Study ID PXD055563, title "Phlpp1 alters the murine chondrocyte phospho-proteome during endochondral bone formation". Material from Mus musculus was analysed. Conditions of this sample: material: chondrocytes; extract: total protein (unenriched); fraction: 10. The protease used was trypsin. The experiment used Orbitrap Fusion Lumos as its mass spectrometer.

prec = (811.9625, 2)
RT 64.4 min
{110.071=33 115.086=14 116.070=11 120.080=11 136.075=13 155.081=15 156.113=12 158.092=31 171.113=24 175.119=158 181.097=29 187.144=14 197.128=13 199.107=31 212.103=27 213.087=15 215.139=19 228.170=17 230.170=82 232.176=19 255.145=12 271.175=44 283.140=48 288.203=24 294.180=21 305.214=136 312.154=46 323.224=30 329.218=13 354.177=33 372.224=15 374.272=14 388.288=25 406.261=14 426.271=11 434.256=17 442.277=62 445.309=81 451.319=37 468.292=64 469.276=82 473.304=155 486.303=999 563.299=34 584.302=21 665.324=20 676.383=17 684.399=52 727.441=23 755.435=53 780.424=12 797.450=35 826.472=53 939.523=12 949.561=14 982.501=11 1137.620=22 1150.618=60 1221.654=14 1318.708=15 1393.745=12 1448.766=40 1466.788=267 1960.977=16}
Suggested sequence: (tmtpro)-PAPNAAPVDPTLR
How sure: confident, 99%
Next best: nothing close
Elemental formula: C66[13C]7H120N18[15N]2O21 | Calculated monoisotopic mass: 1621.9112 Da | Intensity explained: 73% | Bonds covered: 8 of 12 | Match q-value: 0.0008 | Protein match: Parafibromin (Cdc73, Q8JZM7)
Peak assignments: {"y1-NH3": 158.092, "int PT-CO": 171.113, "y1": 175.119, "int PT-H2O": 181.097, "int TL-CO": 187.144, "int PV": 197.128, "int PT": 199.107, "int PN": 212.103, "int DP": 213.087, "int TL": 215.139, "y2-NH3": 271.175, "int APN": 283.140, "y2": 288.203, "tag ion": 305.214, "int PVD": 312.154, "int APNA": 354.177, "y3-NH3": 372.224, "a1": 374.272, "a2": 445.309, "y4-H2O": 468.292, "y4-NH3": 469.276, "b2": 473.304, "y4": 486.303, "y5-NH3": 584.302, "b4": 684.399, "a5": 727.441, "b5": 755.435, "y7-NH3": 780.424, "y7": 797.450, "b6": 826.472, "y9": 939.523, "b9": 1137.620, "y11": 1150.618, "y12": 1221.654}